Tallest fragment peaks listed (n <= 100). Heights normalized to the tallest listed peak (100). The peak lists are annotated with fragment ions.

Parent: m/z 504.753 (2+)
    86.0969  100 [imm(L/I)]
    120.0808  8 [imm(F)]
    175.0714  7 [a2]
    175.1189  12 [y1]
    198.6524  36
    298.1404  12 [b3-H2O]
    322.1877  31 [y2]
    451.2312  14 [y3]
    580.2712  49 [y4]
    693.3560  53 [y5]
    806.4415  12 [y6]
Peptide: DSLLQ(deam)EFR [99%]

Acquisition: This one is from Rattus norvegicus. Experimental condition: method: nanoLC-MS/MS, data-dependent acquisition, label-free. Protein digestion was performed with trypsin.